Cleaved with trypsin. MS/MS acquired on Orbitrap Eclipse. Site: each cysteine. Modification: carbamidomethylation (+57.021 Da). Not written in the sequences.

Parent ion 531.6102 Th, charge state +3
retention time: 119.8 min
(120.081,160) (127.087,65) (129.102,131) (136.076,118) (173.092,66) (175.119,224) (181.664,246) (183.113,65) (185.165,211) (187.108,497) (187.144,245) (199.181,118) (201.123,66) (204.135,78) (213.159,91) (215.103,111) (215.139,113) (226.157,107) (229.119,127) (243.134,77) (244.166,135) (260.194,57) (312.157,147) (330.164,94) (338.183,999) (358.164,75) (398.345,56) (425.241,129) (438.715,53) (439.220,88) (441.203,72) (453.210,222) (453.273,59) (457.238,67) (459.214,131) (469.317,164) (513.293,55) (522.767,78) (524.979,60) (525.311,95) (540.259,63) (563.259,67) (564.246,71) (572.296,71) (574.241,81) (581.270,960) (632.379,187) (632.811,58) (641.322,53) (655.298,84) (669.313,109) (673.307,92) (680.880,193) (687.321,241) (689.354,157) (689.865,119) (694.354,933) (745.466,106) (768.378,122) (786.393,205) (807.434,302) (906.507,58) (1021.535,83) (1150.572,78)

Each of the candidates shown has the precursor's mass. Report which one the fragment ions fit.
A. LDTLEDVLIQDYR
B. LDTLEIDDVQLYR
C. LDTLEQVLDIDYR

A
b and y ion matches: 14 for A, 7 for B and 8 for C.

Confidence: 99%
Fragment assignments:
ion	m/z
Imm-Y	136.08
y1	175.12
VL-CO internal	185.17
DV-CO internal	187.11
TL-CO internal	187.14
a2	201.12
VL internal	213.16
DV internal	215.10
TL internal	215.14
b2	229.12
LE internal	243.13
b3-H2O	312.16
b3	330.16
y2	338.18
LED internal	358.16
b4-H2O	425.24
y3	453.21
y4-H2O	563.26
y4-NH3	564.25
b5	572.30
y4	581.27
b6-H2O	669.31
b6	687.32
y5	694.35
b7-H2O	768.38
b7	786.39
y6	807.43
y7	906.51
y8	1021.54
y9	1150.57